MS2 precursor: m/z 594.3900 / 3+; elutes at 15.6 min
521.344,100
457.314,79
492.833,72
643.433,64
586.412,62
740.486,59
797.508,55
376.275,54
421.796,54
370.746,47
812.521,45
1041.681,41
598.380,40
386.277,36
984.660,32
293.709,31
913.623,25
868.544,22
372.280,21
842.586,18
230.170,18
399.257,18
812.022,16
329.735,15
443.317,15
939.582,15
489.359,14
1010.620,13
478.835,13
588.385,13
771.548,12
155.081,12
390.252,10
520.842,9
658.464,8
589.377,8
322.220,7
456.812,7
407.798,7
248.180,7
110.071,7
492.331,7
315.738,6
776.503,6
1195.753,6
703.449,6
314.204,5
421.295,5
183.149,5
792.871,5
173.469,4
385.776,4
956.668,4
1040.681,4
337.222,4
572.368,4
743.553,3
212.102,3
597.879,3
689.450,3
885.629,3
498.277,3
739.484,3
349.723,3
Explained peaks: y1 +K(+229.16) 376.275, y2 +I 489.359, y3 +P 586.412, y3++ 293.709, y4 +G 643.433, y4++ 322.220, y5 +P 740.486, y5++ 370.746, y6 +G 797.508, y6++ 399.257, y7 +A 868.544, y8 +A 939.582, y9 +A 1010.620, b2 +(+229.16)-K(+229.16)A 658.464, b2++ 329.735, b3 +I 771.548, b3++ 386.277, b4 +A 842.586, b4++ 421.796, b5 +A 913.623, b5++ 457.314, b6 +A 984.660, b6++ 492.833, b7 +G 1041.681, b7++ 521.344, b9 +PG 1195.753, b9++ 598.380, b11++ +PI 703.449, b9-H2O++ 589.377, a3 743.553, a5 885.629, a6 956.668, prec-H2O+++ 588.385, GP internal 155.081, GPG internal 212.102, intact tag 230.170
Putative peptide: (+229.16)-K(+229.16)AIAAAGPGPIK(+229.16)
Confidence: 0.99
Modifications: a TMT 6/10/11-plex tag on the N-terminus, a TMT 6/10/11-plex tag on K1 and a TMT 6/10/11-plex tag on K12 | Theoretical neutral mass: 1780.1543 Da | Error: -3.5 ppm | Matched intensity: 82% | Cleavages seen: 10 of 11 | From protein: DUF2433 domain-containing protein (CTHT_0043510, G0S8V0) | Measured neutral mass: 1780.148 Da

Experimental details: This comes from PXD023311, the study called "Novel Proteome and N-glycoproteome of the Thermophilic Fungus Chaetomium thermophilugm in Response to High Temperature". Species sampled: Thermochaetoides thermophila. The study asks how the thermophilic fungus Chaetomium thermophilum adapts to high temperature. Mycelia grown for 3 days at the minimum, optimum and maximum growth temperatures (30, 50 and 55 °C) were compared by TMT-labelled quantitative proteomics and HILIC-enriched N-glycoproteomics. Experimental condition: strain: CGMCC 3.17990; material: mycelium; medium: CCM medium; time: 3 days growth; temperature: 30, 50 and 55 °C mixed in one TMT set; fraction: 14. Digestion of the proteins employed trypsin. Spectra were acquired by HCD fragmentation; the instrument was Q Exactive Plus.